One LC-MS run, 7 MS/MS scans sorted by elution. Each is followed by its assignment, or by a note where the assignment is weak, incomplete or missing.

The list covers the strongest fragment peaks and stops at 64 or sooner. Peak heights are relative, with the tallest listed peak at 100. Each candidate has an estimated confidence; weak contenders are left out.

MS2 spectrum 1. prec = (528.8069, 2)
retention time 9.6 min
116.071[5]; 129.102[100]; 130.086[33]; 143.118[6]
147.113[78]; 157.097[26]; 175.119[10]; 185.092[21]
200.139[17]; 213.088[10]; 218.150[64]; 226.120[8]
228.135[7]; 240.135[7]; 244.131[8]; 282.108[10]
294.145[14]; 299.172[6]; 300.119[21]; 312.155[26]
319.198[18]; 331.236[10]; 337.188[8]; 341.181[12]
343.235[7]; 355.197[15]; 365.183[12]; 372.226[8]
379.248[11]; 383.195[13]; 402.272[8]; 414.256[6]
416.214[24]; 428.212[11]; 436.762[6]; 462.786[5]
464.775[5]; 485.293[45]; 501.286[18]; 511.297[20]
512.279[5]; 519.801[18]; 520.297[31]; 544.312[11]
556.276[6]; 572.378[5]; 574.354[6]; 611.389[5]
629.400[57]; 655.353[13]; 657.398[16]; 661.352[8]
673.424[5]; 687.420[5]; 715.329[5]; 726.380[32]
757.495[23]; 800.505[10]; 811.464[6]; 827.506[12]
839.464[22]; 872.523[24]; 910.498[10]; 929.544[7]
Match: SPDKGAVALAK - near certain
Fragment assignments:
116.071[5] (?); 129.102[100] (y1-H2O); 130.086[33] (y1-NH3); 143.118[6] (?)
147.113[78] (y1); 157.097[26] (a2); 175.119[10] (?); 185.092[21] (b2)
200.139[17] (y2-H2O); 213.088[10] (PD internal); 218.150[64] (y2); 226.120[8] (?)
228.135[7] (GAV internal); 240.135[7] (?); 244.131[8] (DK internal); 282.108[10] (b3-H2O)
294.145[14] (?); 299.172[6] (GAVA internal); 300.119[21] (b3); 312.155[26] (?)
319.198[18] (?); 331.236[10] (y3); 337.188[8] (?); 341.181[12] (PDK internal)
343.235[7] (?); 355.197[15] (?); 365.183[12] (?); 372.226[8] (?)
379.248[11] (y8++); 383.195[13] (?); 402.272[8] (y4); 414.256[6] (?)
416.214[24] (?); 428.212[11] (b4); 436.762[6] (y9++); 462.786[5] (?)
464.775[5] (?); 485.293[45] (y10++); 501.286[18] (?); 511.297[20] (?)
512.279[5] (?); 519.801[18] (p-H2O++); 520.297[31] (p-NH3++); 544.312[11] (?)
556.276[6] (b6); 572.378[5] (y6); 574.354[6] (?); 611.389[5] (?)
629.400[57] (y7); 655.353[13] (?); 657.398[16] (?); 661.352[8] (?)
673.424[5] (?); 687.420[5] (?); 715.329[5] (?); 726.380[32] (b8)
757.495[23] (y8); 800.505[10] (?); 811.464[6] (a9); 827.506[12] (?)
839.464[22] (b9); 872.523[24] (y9); 910.498[10] (b10); 929.544[7] (?)

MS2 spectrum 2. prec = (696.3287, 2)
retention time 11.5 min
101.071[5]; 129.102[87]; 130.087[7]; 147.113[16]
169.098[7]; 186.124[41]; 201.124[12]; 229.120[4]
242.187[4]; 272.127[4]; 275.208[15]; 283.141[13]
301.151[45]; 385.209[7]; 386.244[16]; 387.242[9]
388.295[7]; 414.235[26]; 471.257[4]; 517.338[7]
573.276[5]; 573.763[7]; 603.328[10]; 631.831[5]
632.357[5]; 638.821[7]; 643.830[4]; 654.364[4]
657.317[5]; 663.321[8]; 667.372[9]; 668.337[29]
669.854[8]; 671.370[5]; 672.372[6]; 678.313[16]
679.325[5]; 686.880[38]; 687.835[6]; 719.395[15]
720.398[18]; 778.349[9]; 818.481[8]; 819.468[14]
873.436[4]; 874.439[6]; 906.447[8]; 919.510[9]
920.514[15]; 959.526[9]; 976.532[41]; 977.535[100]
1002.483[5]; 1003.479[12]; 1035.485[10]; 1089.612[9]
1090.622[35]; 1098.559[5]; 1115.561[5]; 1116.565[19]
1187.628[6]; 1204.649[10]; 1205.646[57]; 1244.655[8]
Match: DLQEKDGQW(ox)TR - long shot
Fragment assignments:
101.071[5] (imm. Q); 129.102[87] (?); 130.087[7] (?); 147.113[16] (?)
169.098[7] (?); 186.124[41] (?); 201.124[12] (a2); 229.120[4] (b2)
242.187[4] (?); 272.127[4] (?); 275.208[15] (?); 283.141[13] (?)
301.151[45] (?); 385.209[7] (?); 386.244[16] (?); 387.242[9] (?)
388.295[7] (?); 414.235[26] (?); 471.257[4] (?); 517.338[7] (?)
573.276[5] (y9-H2O++); 573.763[7] (y9-NH3++); 603.328[10] (?); 631.831[5] (?)
632.357[5] (?); 638.821[7] (y10++); 643.830[4] (?); 654.364[4] (?)
657.317[5] (?); 663.321[8] (y5); 667.372[9] (?); 668.337[29] (?)
669.854[8] (?); 671.370[5] (?); 672.372[6] (?); 678.313[16] (?)
679.325[5] (?); 686.880[38] (?); 687.835[6] (?); 719.395[15] (?)
720.398[18] (?); 778.349[9] (y6); 818.481[8] (?); 819.468[14] (?)
873.436[4] (?); 874.439[6] (?); 906.447[8] (y7); 919.510[9] (?)
920.514[15] (?); 959.526[9] (?); 976.532[41] (?); 977.535[100] (?)
1002.483[5] (?); 1003.479[12] (?); 1035.485[10] (y8); 1089.612[9] (?)
1090.622[35] (?); 1098.559[5] (?); 1115.561[5] (?); 1116.565[19] (?)
1187.628[6] (?); 1204.649[10] (?); 1205.646[57] (?); 1244.655[8] (?)

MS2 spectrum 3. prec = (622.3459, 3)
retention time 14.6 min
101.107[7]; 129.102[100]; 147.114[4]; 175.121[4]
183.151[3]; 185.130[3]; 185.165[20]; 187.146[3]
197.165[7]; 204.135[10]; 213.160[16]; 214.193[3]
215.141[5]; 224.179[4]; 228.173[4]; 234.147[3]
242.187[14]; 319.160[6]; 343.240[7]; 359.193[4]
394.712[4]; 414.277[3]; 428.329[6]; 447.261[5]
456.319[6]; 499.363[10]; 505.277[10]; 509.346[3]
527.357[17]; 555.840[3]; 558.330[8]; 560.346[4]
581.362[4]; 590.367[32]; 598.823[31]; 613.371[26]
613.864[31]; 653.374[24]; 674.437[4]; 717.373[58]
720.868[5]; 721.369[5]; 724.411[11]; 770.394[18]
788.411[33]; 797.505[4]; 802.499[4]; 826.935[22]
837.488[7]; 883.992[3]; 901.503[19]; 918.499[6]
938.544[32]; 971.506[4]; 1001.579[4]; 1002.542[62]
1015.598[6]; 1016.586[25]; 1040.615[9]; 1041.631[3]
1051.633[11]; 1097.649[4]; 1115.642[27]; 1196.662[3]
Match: VLIVEDPKGNH(ox)DKGISK - long shot
Fragment assignments:
101.107[7] (imm. K); 129.102[100] (y1-H2O); 147.114[4] (y1); 175.121[4] (?)
183.151[3] (?); 185.130[3] (?); 185.165[20] (a2); 187.146[3] (?)
197.165[7] (?); 204.135[10] (?); 213.160[16] (b2); 214.193[3] (?)
215.141[5] (?); 224.179[4] (?); 228.173[4] (?); 234.147[3] (y2)
242.187[14] (?); 319.160[6] (?); 343.240[7] (?); 359.193[4] (?)
394.712[4] (?); 414.277[3] (?); 428.329[6] (?); 447.261[5] (?)
456.319[6] (?); 499.363[10] (?); 505.277[10] (?); 509.346[3] (?)
527.357[17] (?); 555.840[3] (?); 558.330[8] (?); 560.346[4] (?)
581.362[4] (?); 590.367[32] (?); 598.823[31] (y11++); 613.371[26] (?)
613.864[31] (?); 653.374[24] (?); 674.437[4] (?); 717.373[58] (?)
720.868[5] (y13++); 721.369[5] (y13++ isotope); 724.411[11] (?); 770.394[18] (y14++)
788.411[33] (?); 797.505[4] (?); 802.499[4] (?); 826.935[22] (y15++)
837.488[7] (?); 883.992[3] (?); 901.503[19] (?); 918.499[6] (?)
938.544[32] (?); 971.506[4] (y9); 1001.579[4] (?); 1002.542[62] (?)
1015.598[6] (?); 1016.586[25] (?); 1040.615[9] (?); 1041.631[3] (?)
1051.633[11] (?); 1097.649[4] (?); 1115.642[27] (?); 1196.662[3] (?)

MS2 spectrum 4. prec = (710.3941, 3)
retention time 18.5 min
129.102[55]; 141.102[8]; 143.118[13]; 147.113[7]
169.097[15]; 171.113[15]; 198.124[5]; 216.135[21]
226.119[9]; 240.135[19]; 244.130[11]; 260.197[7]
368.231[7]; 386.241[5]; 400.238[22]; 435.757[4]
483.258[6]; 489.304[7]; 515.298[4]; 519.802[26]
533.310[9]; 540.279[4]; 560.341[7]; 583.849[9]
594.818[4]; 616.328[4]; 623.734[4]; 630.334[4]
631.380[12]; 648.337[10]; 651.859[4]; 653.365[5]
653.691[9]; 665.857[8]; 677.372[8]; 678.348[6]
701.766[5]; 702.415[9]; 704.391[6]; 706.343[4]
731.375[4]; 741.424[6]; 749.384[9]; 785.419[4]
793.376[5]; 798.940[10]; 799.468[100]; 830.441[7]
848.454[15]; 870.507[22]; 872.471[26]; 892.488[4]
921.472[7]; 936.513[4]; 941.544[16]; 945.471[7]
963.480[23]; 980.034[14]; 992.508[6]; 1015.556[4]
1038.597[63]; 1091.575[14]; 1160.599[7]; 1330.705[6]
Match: VASKFDTVDKPAAPAAATQLK - near certain
Fragment assignments:
129.102[55] (y1-H2O); 141.102[8] (PA-CO internal); 143.118[13] (a2); 147.113[7] (y1)
169.097[15] (PA internal); 171.113[15] (b2); 198.124[5] (SK-H2O internal); 216.135[21] (SK internal)
226.119[9] (?); 240.135[19] (b3-H2O); 244.130[11] (DK internal); 260.197[7] (y2)
368.231[7] (b4-H2O); 386.241[5] (b4); 400.238[22] (y8++); 435.757[4] (y9++)
483.258[6] (?); 489.304[7] (y4); 515.298[4] (b5-H2O); 519.802[26] (y11++)
533.310[9] (b5); 540.279[4] (PAAATQ internal); 560.341[7] (y5); 583.849[9] (y12++)
594.818[4] (b11++); 616.328[4] (?); 623.734[4] (?); 630.334[4] (b12++)
631.380[12] (y6); 648.337[10] (b6); 651.859[4] (?); 653.365[5] (?)
653.691[9] (y19+++); 665.857[8] (b13++); 677.372[8] (y20+++); 678.348[6] (?)
701.766[5] (?); 702.415[9] (y7); 704.391[6] (p-H2O+++); 706.343[4] (?)
731.375[4] (b7-H2O); 741.424[6] (y15++); 749.384[9] (b7); 785.419[4] (b16++)
793.376[5] (?); 798.940[10] (y16++); 799.468[100] (y8); 830.441[7] (b8-H2O)
848.454[15] (b8); 870.507[22] (y9); 872.471[26] (y17++); 892.488[4] (?)
921.472[7] (?); 936.513[4] (y18++); 941.544[16] (y10); 945.471[7] (b9-H2O)
963.480[23] (b9); 980.034[14] (y19++); 992.508[6] (?); 1015.556[4] (y20++)
1038.597[63] (y11); 1091.575[14] (b10); 1160.599[7] (?); 1330.705[6] (b13)

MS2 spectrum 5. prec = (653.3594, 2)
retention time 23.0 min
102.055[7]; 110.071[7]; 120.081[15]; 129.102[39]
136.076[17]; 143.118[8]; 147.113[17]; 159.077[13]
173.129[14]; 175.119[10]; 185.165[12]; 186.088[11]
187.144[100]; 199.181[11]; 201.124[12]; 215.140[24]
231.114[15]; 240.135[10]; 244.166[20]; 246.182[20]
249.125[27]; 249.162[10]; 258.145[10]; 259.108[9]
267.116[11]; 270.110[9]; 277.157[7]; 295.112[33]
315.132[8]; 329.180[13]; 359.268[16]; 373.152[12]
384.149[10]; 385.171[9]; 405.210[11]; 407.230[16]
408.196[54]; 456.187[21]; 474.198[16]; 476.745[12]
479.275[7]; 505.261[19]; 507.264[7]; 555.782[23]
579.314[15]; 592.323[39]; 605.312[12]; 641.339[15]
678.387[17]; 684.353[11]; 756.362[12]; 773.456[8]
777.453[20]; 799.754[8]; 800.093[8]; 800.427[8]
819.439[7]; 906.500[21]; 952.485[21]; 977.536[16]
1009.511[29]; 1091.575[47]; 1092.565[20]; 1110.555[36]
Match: TINAEVVTAYPK - near certain
Fragment assignments:
102.055[7] (imm. E); 110.071[7] (?); 120.081[15] (?); 129.102[39] (y1-H2O)
136.076[17] (imm. Y); 143.118[8] (?); 147.113[17] (y1); 159.077[13] (?)
173.129[14] (?); 175.119[10] (?); 185.165[12] (?); 186.088[11] (?)
187.144[100] (a2); 199.181[11] (?); 201.124[12] (?); 215.140[24] (b2)
231.114[15] (?); 240.135[10] (?); 244.166[20] (y2); 246.182[20] (?)
249.125[27] (?); 249.162[10] (?); 258.145[10] (?); 259.108[9] (?)
267.116[11] (?); 270.110[9] (?); 277.157[7] (?); 295.112[33] (?)
315.132[8] (NAE internal); 329.180[13] (b3); 359.268[16] (?); 373.152[12] (?)
384.149[10] (?); 385.171[9] (?); 405.210[11] (?); 407.230[16] (y3)
408.196[54] (?); 456.187[21] (?); 474.198[16] (?); 476.745[12] (?)
479.275[7] (?); 505.261[19] (?); 507.264[7] (?); 555.782[23] (?)
579.314[15] (y5); 592.323[39] (?); 605.312[12] (?); 641.339[15] (?)
678.387[17] (y6); 684.353[11] (?); 756.362[12] (?); 773.456[8] (?)
777.453[20] (y7); 799.754[8] (?); 800.093[8] (?); 800.427[8] (?)
819.439[7] (?); 906.500[21] (y8); 952.485[21] (?); 977.536[16] (y9)
1009.511[29] (?); 1091.575[47] (y10); 1092.565[20] (?); 1110.555[36] (?)

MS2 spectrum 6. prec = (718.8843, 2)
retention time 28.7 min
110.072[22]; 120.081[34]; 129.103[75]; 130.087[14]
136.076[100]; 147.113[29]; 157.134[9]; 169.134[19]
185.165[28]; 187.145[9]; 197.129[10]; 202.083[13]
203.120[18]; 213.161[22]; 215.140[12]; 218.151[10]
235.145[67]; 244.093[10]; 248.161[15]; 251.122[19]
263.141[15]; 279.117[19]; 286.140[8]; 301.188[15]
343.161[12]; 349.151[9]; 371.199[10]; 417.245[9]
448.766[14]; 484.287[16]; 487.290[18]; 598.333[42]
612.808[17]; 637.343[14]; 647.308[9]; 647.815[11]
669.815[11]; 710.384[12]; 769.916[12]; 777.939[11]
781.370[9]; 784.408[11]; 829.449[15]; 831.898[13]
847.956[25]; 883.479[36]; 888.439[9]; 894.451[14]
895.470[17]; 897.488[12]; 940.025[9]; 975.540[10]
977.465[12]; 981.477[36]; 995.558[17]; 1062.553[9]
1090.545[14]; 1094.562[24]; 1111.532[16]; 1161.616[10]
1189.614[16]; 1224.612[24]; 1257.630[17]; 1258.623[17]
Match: LVLNVDDEGIVTK plus a sodium ion in place of a proton (+21.982 Da), site not determined - very likely
Fragment assignments:
110.072[22] (?); 120.081[34] (?); 129.103[75] (y1-H2O); 130.087[14] (y1-NH3)
136.076[100] (?); 147.113[29] (y1); 157.134[9] (?); 169.134[19] (?)
185.165[28] (a2); 187.145[9] (?); 197.129[10] (?); 202.083[13] (?)
203.120[18] (?); 213.161[22] (b2); 215.140[12] (?); 218.151[10] (?)
235.145[67] (?); 244.093[10] (?); 248.161[15] (y2); 251.122[19] (?)
263.141[15] (?); 279.117[19] (?); 286.140[8] (?); 301.188[15] (?)
343.161[12] (?); 349.151[9] (?); 371.199[10] (?); 417.245[9] (?)
448.766[14] (?); 484.287[16] (?); 487.290[18] (?); 598.333[42] (?)
612.808[17] (y11++); 637.343[14] (?); 647.308[9] (?); 647.815[11] (?)
669.815[11] (?); 710.384[12] (?); 769.916[12] (?); 777.939[11] (?)
781.370[9] (?); 784.408[11] (?); 829.449[15] (?); 831.898[13] (?)
847.956[25] (?); 883.479[36] (?); 888.439[9] (?); 894.451[14] (?)
895.470[17] (?); 897.488[12] (?); 940.025[9] (?); 975.540[10] (?)
977.465[12] (b9); 981.477[36] (?); 995.558[17] (?); 1062.553[9] (a10)
1090.545[14] (b10); 1094.562[24] (?); 1111.532[16] (y10); 1161.616[10] (a11)
1189.614[16] (b11); 1224.612[24] (y11); 1257.630[17] (?); 1258.623[17] (?)

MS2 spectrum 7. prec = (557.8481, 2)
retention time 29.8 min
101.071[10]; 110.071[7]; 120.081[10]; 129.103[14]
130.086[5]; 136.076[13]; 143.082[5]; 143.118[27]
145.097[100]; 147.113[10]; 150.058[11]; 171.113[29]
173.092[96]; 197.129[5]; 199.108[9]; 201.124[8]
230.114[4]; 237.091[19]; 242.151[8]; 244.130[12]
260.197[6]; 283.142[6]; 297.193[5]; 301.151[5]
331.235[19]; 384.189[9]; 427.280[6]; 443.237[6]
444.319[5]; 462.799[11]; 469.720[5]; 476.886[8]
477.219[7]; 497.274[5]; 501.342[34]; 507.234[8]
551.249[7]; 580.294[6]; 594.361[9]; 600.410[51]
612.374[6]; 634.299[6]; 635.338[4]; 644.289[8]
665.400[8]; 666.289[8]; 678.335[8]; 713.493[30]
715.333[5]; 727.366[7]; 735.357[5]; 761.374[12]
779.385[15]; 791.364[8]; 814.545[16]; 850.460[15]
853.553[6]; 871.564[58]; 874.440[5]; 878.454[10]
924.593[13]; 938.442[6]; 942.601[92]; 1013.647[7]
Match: TAAGTIVGIALK - near certain
Fragment assignments:
101.071[10] (?); 110.071[7] (?); 120.081[10] (?); 129.103[14] (y1-H2O)
130.086[5] (y1-NH3); 136.076[13] (?); 143.082[5] (AA internal); 143.118[27] (GI-CO internal)
145.097[100] (a2); 147.113[10] (y1); 150.058[11] (?); 171.113[29] (GI internal)
173.092[96] (b2); 197.129[5] (?); 199.108[9] (?); 201.124[8] (?)
230.114[4] (AGT internal); 237.091[19] (?); 242.151[8] (GIA internal); 244.130[12] (b3)
260.197[6] (y2); 283.142[6] (b4-H2O); 297.193[5] (?); 301.151[5] (b4)
331.235[19] (y3); 384.189[9] (b5-H2O); 427.280[6] (y9-H2O++); 443.237[6] (?)
444.319[5] (y4); 462.799[11] (y10-H2O++); 469.720[5] (?); 476.886[8] (?)
477.219[7] (?); 497.274[5] (b6-H2O); 501.342[34] (y5); 507.234[8] (?)
551.249[7] (?); 580.294[6] (?); 594.361[9] (?); 600.410[51] (y6)
612.374[6] (?); 634.299[6] (?); 635.338[4] (?); 644.289[8] (?)
665.400[8] (?); 666.289[8] (?); 678.335[8] (?); 713.493[30] (y7)
715.333[5] (?); 727.366[7] (?); 735.357[5] (?); 761.374[12] (?)
779.385[15] (?); 791.364[8] (?); 814.545[16] (y8); 850.460[15] (?)
853.553[6] (y9-H2O); 871.564[58] (y9); 874.440[5] (?); 878.454[10] (?)
924.593[13] (y10-H2O); 938.442[6] (?); 942.601[92] (y10); 1013.647[7] (y11)

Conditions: Species in the dataset: Nitratidesulfovibrio vulgaris str. Hildenborough and Methanococcus maripaludis S2. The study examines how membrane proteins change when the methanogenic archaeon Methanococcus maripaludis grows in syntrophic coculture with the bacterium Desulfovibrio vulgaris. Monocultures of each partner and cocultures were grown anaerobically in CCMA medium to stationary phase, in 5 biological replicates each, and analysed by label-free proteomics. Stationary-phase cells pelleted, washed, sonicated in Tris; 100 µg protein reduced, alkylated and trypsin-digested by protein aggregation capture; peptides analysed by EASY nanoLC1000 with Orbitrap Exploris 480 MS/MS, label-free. The peptides come from proteins digested with trypsin. Mass spectrometer Orbitrap Exploris 480, fragmentation HCD.